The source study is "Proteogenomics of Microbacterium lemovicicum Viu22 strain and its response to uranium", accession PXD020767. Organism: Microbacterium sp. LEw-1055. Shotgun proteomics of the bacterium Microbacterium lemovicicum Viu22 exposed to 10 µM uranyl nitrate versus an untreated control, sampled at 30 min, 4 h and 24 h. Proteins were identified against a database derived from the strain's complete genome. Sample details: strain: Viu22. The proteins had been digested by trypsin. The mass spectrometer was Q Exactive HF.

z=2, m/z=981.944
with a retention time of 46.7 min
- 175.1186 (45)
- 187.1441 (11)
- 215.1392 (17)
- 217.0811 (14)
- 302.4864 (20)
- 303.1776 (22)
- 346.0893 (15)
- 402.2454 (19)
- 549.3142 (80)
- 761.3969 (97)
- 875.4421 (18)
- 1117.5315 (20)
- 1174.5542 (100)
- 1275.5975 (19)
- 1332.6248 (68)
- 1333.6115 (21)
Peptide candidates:
  LTDDDAGTGGGGANPDFVQR (0.99)
PTMs: none | Calculated monoisotopic mass: 1961.8715 Da | Intensity explained: 93% | Bonds covered: 11 of 19 | Neutral mass: 1961.873 Da
Peak identities: y1 175.1186; a2 187.1441; b2 215.1392; int. TD 217.0811; y2 303.1776; int. DDD 346.0893; y3 402.2454; y4 549.3142; y6 761.3969; y7 875.4421; y11 1117.5315; y12 1174.5542; y13 1275.5975; y14 1332.6248